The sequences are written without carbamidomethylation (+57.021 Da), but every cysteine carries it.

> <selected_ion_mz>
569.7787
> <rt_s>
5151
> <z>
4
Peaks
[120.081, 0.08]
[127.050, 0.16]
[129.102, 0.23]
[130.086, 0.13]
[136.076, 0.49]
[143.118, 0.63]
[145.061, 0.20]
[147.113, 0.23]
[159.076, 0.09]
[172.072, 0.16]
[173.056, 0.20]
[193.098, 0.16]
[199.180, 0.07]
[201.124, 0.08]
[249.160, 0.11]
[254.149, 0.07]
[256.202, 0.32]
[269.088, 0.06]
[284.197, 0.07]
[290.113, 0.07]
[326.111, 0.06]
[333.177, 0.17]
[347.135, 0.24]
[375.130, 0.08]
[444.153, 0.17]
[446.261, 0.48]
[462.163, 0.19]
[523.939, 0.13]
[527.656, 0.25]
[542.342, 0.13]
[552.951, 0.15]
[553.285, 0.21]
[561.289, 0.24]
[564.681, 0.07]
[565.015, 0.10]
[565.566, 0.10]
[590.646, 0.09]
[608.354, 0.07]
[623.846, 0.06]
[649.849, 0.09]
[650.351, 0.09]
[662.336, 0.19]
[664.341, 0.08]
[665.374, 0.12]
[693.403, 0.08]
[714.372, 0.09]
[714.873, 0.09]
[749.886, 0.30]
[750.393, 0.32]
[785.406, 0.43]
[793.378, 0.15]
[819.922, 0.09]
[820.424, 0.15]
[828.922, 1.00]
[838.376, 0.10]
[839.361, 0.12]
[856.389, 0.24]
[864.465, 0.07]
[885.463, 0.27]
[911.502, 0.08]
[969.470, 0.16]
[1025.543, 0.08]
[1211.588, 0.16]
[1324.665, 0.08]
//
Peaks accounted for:
| m/z | ion |
|---|---|
| 129.102 | y_1-H2O+ |
| 130.086 | y_1-NH3+ |
| 136.076 | imm Y |
| 145.061 | a_2+ |
| 147.113 | y_1+ |
| 159.076 | internal SA |
| 172.072 | internal GN |
| 173.056 | b_2+ |
| 201.124 | internal IS |
| 269.088 | b_3-H2O+ |
| 326.111 | b_4-H2O+ |
| 333.177 | y_3+ |
| 446.261 | y_4+ |
| 523.939 | y_14+++ |
| 552.951 | y_15+++ |
| 553.285 | y_15+++ M+1 |
| 561.289 | y_5+ |
| 590.646 | y_16+++ |
| 649.849 | y_11++ |
| 650.351 | y_11++ M+1 |
| 662.336 | y_6+ |
| 714.372 | y_12++ |
| 714.873 | y_12++ M+1 |
| 749.886 | y_13++ |
| 750.393 | y_13++ M+1 |
| 785.406 | y_14++ |
| 793.378 | y_7+ |
| 819.922 | y_15-H2O++ |
| 820.424 | y_15-H2O++ M+1 |
| 828.922 | y_15++ |
| 885.463 | y_16++ |
Sequences that fit:
#1 DGNGYISAAELRHVMTN[+0.9840]LGEK (almost certain, 99%)
Modified residues: deamidation on N17; Chemical formula: C96H154N28O34S; Matched intensity: 59%; Cleavages seen: 13 of 20; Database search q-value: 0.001; Measured neutral mass: 2275.086 Da

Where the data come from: The protease here was trypsin. Which instrument and fragmentation? Orbitrap Exploris 480 and HCD.